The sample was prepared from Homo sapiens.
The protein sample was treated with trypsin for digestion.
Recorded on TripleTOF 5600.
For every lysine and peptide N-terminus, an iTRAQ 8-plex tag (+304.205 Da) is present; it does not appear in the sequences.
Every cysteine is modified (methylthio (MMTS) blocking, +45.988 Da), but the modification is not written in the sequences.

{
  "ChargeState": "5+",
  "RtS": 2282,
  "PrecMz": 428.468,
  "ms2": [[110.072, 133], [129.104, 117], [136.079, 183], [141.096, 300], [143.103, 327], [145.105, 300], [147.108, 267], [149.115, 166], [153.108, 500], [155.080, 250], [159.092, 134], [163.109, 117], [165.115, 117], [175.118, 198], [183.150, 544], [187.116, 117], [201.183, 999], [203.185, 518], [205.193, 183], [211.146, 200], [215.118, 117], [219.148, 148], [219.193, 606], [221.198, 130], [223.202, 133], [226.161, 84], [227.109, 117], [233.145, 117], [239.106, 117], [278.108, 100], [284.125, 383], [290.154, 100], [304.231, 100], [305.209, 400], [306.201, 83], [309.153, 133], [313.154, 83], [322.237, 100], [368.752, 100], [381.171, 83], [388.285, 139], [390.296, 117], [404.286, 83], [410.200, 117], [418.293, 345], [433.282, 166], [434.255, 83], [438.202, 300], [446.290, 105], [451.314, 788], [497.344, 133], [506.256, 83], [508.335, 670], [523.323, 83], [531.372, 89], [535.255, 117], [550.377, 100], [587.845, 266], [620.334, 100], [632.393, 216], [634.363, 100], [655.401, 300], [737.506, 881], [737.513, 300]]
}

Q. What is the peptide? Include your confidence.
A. KPGPGEPLVFGK (prob. 99%)

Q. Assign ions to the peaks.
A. 451.314 [y1], 226.161 [y1(2+)], 508.335 [y2], 655.401 [y3], 737.513 [b1], 446.290 [b3(2+)], 587.845 [b6(2+)], 305.209 [whole tag]

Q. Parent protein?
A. Branched-chain-amino-acid aminotransferase, mitochondrial (BCAT2, O15382), residues 48 to 59.

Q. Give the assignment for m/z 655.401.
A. That's y3 at m/z 655.401, in other words the last 3 residues (FGK), charge 1+.